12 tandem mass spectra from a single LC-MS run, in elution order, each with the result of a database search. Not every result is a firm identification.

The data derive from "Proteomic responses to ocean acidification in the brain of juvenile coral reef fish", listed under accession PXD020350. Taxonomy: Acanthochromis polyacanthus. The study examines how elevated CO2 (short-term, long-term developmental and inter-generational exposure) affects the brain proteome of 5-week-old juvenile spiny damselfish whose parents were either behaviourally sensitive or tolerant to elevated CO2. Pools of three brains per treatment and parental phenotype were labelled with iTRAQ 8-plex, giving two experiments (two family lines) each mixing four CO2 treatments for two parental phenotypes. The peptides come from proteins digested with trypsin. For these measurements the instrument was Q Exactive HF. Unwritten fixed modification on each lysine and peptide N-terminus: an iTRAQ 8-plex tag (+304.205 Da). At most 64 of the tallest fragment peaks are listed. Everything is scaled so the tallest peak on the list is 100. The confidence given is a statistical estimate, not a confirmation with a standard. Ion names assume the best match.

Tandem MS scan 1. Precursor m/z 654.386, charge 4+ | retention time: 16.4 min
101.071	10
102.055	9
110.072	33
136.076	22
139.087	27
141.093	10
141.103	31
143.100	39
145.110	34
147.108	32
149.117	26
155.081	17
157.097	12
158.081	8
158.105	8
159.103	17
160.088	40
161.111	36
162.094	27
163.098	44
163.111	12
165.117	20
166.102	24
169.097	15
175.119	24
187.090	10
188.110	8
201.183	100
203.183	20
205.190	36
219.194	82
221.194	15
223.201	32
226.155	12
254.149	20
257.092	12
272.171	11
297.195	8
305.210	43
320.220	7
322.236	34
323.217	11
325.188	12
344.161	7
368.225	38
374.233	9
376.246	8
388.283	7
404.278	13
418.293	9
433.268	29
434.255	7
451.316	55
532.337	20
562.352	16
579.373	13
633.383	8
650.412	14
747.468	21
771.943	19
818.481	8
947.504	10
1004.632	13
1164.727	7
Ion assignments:
  451.32 y1
  579.37 y2
  650.41 y3
  747.47 y4
  374.23 y4(2+)
  433.27 b1
  532.34 b2
  633.38 b3
  947.50 b6
  771.94 b8(2+)
  562.35 y2-17
  101.07 immonium Q
  102.06 immonium E
  136.08 immonium Y
  305.21 tag ion
Top candidate: QVTGQEYKPGVAPAQK selected as M+1
Match probability: 99%
Share of listed intensity explained: 22%
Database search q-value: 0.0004
Source protein: Bifunctional glutamate/proline--tRNA ligase (A0A3Q1EBQ1)
Location: 746-761
Organism: Acanthochromis polyacanthus
Stretches of unproven order: G4-E6, Y7-K8, P9-A12

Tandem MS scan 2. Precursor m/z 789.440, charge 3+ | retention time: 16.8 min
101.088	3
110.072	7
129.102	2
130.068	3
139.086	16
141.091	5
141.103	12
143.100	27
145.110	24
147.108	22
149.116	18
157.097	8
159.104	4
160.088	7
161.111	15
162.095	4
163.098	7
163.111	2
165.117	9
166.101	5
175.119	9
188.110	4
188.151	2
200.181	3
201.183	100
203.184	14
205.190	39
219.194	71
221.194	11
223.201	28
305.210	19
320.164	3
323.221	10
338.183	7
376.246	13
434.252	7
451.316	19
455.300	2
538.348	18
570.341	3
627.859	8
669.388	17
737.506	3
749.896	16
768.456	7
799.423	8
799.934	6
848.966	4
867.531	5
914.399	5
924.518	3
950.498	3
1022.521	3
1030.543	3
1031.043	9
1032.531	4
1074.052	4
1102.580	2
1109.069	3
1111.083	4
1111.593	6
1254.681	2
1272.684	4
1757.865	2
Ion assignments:
  451.32 y1
  538.35 y2
  669.39 y3
  768.46 y4
  867.53 y5
  1111.59 y7
  376.25 b1
  455.30 b3(2+)
  570.34 b5(2+)
  627.86 b6(2+)
  749.90 b8(2+)
  799.42 b9(2+)
  848.97 b10(2+)
  305.21 tag ion
Top candidate: ATKTEDEDVVMSK selected as M+1
Match probability: 99%
Share of listed intensity explained: 20%
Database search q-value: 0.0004
Source protein: Microtubule-associated protein 1Ab (A0A3Q1EYE7)
Location: 1718-1730
Organism: Acanthochromis polyacanthus
Stretches of unproven order: T2-K3, T4-E5, E7-D8

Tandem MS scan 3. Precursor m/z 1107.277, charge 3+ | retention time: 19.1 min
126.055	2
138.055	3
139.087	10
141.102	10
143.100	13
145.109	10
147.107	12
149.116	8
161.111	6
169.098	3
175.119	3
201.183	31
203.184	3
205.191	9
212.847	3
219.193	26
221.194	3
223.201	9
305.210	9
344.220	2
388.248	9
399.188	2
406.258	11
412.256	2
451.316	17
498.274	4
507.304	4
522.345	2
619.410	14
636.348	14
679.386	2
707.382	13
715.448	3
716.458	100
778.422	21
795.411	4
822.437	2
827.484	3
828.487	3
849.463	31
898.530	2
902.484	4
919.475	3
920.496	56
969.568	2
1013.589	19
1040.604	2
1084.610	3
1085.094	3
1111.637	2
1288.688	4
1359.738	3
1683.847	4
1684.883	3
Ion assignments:
  451.32 y1
  619.41 y3
  716.46 y4
  1013.59 y7
  1288.69 y10
  1359.74 y11
  406.26 b1
  507.30 b2
  636.35 b3
  707.38 b4
  778.42 b5
  849.46 b6
  920.50 b7
  827.48 y5-18
  898.53 y6-18
  902.48 b7-18
  679.39 a4
  141.10 internal AP-28
  169.10 internal AP
  399.19 internal TPAE
  305.21 tag ion
  828.49 y5-18 iso1
Top candidate: TTEAAAAPPKEAAAAASSTPAEPPAK selected as M+1
Match probability: 99%
Share of listed intensity explained: 63%
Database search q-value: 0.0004
Source protein: Brain abundant membrane attached signal protein 1 (A0A3Q1H150)
Location: 166-191
Organism: Acanthochromis polyacanthus
Stretches of unproven order: P8-A15, S17-T19, P20-E22, P24-A25

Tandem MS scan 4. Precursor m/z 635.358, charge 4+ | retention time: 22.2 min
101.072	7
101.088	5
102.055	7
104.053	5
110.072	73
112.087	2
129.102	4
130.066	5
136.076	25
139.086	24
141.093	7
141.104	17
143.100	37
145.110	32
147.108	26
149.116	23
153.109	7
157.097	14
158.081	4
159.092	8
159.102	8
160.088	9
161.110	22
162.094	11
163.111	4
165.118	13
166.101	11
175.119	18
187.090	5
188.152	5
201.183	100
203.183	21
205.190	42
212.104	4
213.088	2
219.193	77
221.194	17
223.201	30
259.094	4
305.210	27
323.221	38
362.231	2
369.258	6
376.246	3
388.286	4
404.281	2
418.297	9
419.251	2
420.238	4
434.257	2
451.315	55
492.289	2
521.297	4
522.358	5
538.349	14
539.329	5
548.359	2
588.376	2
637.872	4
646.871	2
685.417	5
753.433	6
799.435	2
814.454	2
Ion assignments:
  451.32 y1
  538.35 y2
  685.42 y3
  814.45 y4
  369.26 b1(2+)
  539.33 b4(2+)
  646.87 b6(2+)
  753.43 b8(2+)
  637.87 b6-18(2+)
  101.07 immonium Q
  102.06 immonium E
  305.21 tag ion
Top candidate: KNPEQSVNFAEFSK selected as M+1
Match probability: 90%
Share of listed intensity explained: 15%
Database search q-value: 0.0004
Source protein: HMG box domain-containing protein (A0A3Q1FI03)
Location: 30-43
Organism: Acanthochromis polyacanthus
Stretches of unproven order: N2-E4, Q5-S6, V7-N8, F9-A10

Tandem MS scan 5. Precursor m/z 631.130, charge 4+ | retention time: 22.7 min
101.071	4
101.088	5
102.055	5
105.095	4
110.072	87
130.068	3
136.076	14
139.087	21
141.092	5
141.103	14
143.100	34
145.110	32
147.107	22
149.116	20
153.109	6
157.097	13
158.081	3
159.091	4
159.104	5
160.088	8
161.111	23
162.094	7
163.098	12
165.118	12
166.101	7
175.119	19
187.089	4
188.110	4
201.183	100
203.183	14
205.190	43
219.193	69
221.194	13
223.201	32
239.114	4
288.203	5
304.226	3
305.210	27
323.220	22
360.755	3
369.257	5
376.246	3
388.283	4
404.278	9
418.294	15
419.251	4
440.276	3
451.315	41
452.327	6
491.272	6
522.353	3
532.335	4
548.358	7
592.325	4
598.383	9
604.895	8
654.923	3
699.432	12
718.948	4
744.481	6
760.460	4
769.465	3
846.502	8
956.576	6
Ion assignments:
  451.32 y1
  598.38 y2
  699.43 y3
  846.50 y4
  404.28 b1
  548.36 b5(2+)
  604.90 b6(2+)
  718.95 b8(2+)
  769.47 b9(2+)
  760.46 b9-18(2+)
  102.06 immonium E
  110.07 immonium H
  305.21 tag ion
Top candidate: VKTTGIVETHFTFK selected as M+1
Match probability: 98%
Share of listed intensity explained: 25%
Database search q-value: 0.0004
Stretches of unproven order: K2-G5, V7-E8

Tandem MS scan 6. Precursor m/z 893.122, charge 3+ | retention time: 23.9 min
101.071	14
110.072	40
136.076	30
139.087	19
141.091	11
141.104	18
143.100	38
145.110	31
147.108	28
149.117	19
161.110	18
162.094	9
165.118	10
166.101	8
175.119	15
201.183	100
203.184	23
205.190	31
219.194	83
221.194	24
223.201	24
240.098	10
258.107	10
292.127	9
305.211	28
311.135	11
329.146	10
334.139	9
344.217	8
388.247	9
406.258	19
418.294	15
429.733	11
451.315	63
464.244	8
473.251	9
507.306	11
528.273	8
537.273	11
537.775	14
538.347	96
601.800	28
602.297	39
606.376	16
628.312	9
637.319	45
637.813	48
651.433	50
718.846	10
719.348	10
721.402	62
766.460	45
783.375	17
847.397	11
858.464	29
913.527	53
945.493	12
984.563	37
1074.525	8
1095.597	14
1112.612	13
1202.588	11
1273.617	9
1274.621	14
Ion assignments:
  451.32 y1
  538.35 y2
  651.43 y3
  766.46 y4
  913.53 y5
  984.56 y6
  1112.61 y7
  406.26 b1
  507.31 b2
  606.38 b3
  721.40 b4
  858.46 b5
  429.73 b5(2+)
  945.49 b6
  473.25 b6(2+)
  537.27 b7(2+)
  1202.59 b8
  601.80 b8(2+)
  1273.62 b9
  637.32 b9(2+)
  718.85 b10(2+)
  783.38 b11(2+)
  847.40 b12(2+)
  1095.60 y7-17
  464.24 b6-18(2+)
  528.27 b7-18(2+)
  628.31 b9-18(2+)
  240.10 internal QE-18
  258.11 internal QE
  311.14 internal QEA-18
  329.15 internal QEA
  334.14 internal AFD
  101.07 immonium Q
  110.07 immonium H
  136.08 immonium Y
  305.21 tag ion
  537.78 b7(2+) iso1
  602.30 b8(2+) iso1
  719.35 b10(2+) iso1
  1274.62 b9 iso1
Top candidate: TTVDHSQEAYQ[Deamidated]QAFDISK
Match probability: 70%
Competing matches: TTVDHSQ[Deamidated]EAYQQAFDISK (prob. 25%)
The doubt is over which residue is modified.
Source protein: Tyrosine 3-monooxygenase/tryptophan 5-monooxygenase activation protein beta (A0A3Q1EX48)
Location: 140-157
Organism: Acanthochromis polyacanthus

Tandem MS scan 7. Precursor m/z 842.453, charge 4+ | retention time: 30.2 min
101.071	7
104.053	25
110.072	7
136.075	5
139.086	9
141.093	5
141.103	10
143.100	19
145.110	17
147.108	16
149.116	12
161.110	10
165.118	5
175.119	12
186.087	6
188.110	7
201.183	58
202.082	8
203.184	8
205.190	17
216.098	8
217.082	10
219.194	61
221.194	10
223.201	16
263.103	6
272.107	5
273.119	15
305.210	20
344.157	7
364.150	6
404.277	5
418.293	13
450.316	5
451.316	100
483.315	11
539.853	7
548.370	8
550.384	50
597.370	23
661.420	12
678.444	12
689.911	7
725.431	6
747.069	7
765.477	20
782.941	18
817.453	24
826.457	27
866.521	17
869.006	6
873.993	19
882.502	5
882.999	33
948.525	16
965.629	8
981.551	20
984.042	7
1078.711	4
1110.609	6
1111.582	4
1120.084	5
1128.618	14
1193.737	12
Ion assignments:
  451.32 y1
  550.38 y2
  678.44 y3
  765.48 y4
  866.52 y5
  981.55 y6
  1128.62 y7
  418.29 b1
  965.63 b3
  483.32 b3(2+)
  1078.71 b4
  539.85 b4(2+)
  1193.74 b5
  597.37 b5(2+)
  689.91 b7(2+)
  725.43 b8(2+)
  782.94 b9(2+)
  826.46 b10(2+)
  883.00 b11(2+)
  948.53 b12(2+)
  984.04 b13(2+)
  1120.08 b16(2+)
  661.42 y3-17
  1110.61 y7-18
  1111.58 y7-17
  817.45 b10-18(2+)
  873.99 b11-18(2+)
  186.09 internal GQ
  202.08 internal SN
  216.10 internal SQ
  217.08 internal DT
  263.10 internal FD
  273.12 internal ASN
  344.16 internal ASNA
  364.15 internal FDT
  101.07 immonium Q
  104.05 immonium M
  305.21 tag ion
Top candidate: LKDLN[Deamidated]GQADSLMASNAFDTSQVK
Match probability: 99%
Share of listed intensity explained: 64%
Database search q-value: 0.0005
Source protein: Spectrin alpha chain, non-erythrocytic 1 (A0A3Q1EVZ1)
Location: 1596-1618
Organism: Acanthochromis polyacanthus
Stretches of unproven order: K2-D3, G6-Q7, S14-A16

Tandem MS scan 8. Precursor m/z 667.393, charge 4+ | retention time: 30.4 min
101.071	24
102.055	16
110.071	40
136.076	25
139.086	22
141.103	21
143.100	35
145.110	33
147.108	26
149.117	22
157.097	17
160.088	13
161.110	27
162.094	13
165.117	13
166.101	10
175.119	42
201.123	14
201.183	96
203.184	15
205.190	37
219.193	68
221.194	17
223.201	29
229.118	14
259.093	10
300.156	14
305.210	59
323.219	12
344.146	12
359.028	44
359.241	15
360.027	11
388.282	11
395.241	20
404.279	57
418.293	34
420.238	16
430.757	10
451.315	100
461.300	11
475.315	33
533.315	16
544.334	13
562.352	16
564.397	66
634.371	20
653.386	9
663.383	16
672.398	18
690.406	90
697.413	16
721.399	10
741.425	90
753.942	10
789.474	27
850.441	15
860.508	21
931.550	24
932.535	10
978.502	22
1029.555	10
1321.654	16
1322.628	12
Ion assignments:
  175.12 y1
  359.24 y3
  741.43 y7
  697.41 y10(2+)
  753.94 y11(2+)
  404.28 b1
  475.32 b2
  562.35 b3
  690.41 b4
  789.47 b5
  860.51 b6
  931.55 b7
  544.33 b3-18
  672.40 b4-18
  300.16 internal ALD
  653.39 internal GYK
  101.07 immonium Q
  102.06 immonium E
  136.08 immonium Y
  305.21 tag ion
Top candidate: VASQVAALDLGYKPGVEAIR selected as M+1
Match probability: 99%
Share of listed intensity explained: 36%
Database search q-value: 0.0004
Source protein: NADH-ubiquinone oxidoreductase 75 kDa subunit, mitochondrial (A0A3Q1FM77)
Location: 530-549
Organism: Acanthochromis polyacanthus
Stretches of unproven order: L8-D9, G11-K13, P14-E17, A18-I19

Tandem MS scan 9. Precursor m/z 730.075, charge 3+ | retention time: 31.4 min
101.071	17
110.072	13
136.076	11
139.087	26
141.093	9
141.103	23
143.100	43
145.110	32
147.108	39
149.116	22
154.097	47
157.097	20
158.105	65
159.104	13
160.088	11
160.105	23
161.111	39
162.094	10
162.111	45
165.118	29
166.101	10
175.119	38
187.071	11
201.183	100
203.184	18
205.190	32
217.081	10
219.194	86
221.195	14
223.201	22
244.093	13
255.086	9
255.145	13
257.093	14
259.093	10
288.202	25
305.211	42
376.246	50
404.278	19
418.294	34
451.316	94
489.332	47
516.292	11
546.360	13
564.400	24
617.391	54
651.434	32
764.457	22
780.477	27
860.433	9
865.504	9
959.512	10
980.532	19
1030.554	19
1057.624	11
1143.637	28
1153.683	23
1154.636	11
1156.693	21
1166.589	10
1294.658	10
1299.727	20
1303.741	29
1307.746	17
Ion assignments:
  451.32 y1
  564.40 y2
  651.43 y3
  780.48 y4
  376.25 b1
  489.33 b2
  617.39 b3
  764.46 b4
  865.50 b5
  980.53 b6
  1166.59 b8
  1294.66 b9
  101.07 immonium Q
  305.21 tag ion
Top candidate: AIQFTDADQLESLK selected as M+1
Match probability: 99%
Share of listed intensity explained: 27%
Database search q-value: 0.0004
Stretches of unproven order: A7-D8

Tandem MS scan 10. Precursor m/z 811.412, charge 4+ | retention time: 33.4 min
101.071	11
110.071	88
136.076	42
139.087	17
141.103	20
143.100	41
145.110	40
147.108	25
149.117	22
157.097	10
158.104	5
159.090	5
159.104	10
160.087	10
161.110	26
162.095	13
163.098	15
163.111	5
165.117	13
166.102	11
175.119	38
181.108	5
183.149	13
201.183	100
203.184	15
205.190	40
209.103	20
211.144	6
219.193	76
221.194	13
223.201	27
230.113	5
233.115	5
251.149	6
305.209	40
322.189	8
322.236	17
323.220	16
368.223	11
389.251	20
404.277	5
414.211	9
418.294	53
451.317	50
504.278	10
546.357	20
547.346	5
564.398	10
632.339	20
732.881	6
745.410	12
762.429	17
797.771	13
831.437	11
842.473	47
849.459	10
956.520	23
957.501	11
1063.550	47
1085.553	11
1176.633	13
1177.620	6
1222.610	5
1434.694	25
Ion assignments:
  175.12 y1
  389.25 y3
  504.28 y4
  632.34 y5
  745.41 y6
  842.47 y7
  956.52 y8
  1085.55 y9
  1222.61 y10
  1434.69 y12
  418.29 b1
  546.36 b2
  762.43 b4
  849.46 b5
  1063.55 b7
  1176.63 b8
  831.44 b5-18
  322.19 internal LHA
  414.21 internal YLH
  101.07 immonium Q
  110.07 immonium H
  136.08 immonium Y
  305.21 tag ion
Top candidate: LQTDSVDLFYLHAPDHENPIQDTLR selected as M+1
Match probability: 99%
Share of listed intensity explained: 43%
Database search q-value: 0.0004
Source protein: Aldo-keto reductase family 7, member A3 (aflatoxin aldehyde reductase) (A0A3Q1FQW2)
Location: 129-153
Organism: Acanthochromis polyacanthus
Stretches of unproven order: T3-D4, V6-D7, F9-A13, P14-D15, T23-L24

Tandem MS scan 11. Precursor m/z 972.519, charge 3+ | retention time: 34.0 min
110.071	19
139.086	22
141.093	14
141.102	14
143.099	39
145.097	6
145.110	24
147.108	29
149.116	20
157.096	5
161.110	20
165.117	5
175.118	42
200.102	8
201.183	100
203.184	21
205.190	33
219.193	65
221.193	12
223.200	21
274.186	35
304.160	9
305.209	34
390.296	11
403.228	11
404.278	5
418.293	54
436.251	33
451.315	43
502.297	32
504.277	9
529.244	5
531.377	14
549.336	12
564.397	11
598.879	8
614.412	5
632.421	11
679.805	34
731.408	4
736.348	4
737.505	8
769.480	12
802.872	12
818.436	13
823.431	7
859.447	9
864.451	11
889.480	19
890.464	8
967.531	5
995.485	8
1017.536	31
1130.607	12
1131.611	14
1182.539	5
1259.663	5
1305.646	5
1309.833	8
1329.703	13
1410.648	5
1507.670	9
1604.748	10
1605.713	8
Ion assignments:
  175.12 y1
  274.19 y2
  403.23 y3
  502.30 y4
  859.45 y7
  436.25 b1
  549.34 b2
  864.45 b5
  995.49 b6
  1017.54 y15-17(2+)
  305.21 tag ion
Top candidate: MLSNNMASVEELKEIDVEVR selected as M+1
Match probability: 90%
Share of listed intensity explained: 23%
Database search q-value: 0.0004
Source protein: Pyruvate dehydrogenase E1 component subunit alpha (A0A3Q1G3Y7)
Location: 324-343
Organism: Acanthochromis polyacanthus
Stretches of unproven order: S3-N5, A7-K13, E14-D16

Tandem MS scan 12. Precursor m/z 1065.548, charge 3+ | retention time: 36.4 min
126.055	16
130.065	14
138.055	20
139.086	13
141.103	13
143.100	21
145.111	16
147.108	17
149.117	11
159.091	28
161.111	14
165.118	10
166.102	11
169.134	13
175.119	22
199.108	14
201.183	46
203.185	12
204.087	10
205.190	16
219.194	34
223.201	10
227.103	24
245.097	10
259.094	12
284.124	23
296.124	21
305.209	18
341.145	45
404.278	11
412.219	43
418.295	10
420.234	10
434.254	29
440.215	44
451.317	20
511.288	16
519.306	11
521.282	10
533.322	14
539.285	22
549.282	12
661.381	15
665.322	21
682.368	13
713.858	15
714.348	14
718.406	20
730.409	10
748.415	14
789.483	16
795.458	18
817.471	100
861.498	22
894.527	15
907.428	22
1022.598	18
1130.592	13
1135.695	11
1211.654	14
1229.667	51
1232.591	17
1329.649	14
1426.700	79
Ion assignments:
  175.12 y1
  907.43 y8
  1232.59 y11
  1329.65 y12
  665.32 y12(2+)
  1426.70 y13
  713.86 y13(2+)
  434.25 b1
  533.32 b2
  661.38 b3
  718.41 b4
  817.47 b5
  1130.59 b8
  1229.67 b9
  1211.65 b9-18
  284.12 internal PEG
  341.15 internal PEGG
  440.22 internal PEGGV
  539.29 internal PEGGVV
  159.09 immonium W
Top candidate: EVQGVPDTVPEGGVVPPPLDSAWAESTR selected as M+1
Match probability: 90%
Share of listed intensity explained: 46%
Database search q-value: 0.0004
Stretches of unproven order: P6-T8, P10-V15, P18-D20, S21-T27